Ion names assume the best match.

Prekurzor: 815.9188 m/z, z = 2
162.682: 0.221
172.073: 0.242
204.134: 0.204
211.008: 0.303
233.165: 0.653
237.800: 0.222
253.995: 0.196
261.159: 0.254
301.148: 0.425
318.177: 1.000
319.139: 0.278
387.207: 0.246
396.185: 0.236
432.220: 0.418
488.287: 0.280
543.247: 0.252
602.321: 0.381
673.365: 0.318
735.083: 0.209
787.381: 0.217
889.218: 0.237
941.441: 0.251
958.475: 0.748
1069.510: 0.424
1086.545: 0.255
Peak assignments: y2 at 204.134, y5 at 488.287, y6 at 602.321, y11 at 1086.545, b2 at 261.159, b3 at 318.177, b4 at 432.220, b6 at 673.365, b9 at 958.475, y3-17 at 301.148, y11-17 at 1069.510, b9-17 at 941.441, a2 at 233.165, int(GN) at 172.073, int(FGN) at 319.139
Top hit: LFGNLQGNNANGINGK [99%]
Modified residues: none; Monoisotopic mass: 1629.8223 Da; Bond coverage: 9 of 15; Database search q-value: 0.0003; Neutral mass: 1629.823 Da

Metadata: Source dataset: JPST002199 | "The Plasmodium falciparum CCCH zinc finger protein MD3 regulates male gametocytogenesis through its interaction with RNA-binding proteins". Experimental condition: organism: Plasmodium falciparum. Proteins were proteolysed with trypsin. Frag. method: HCD.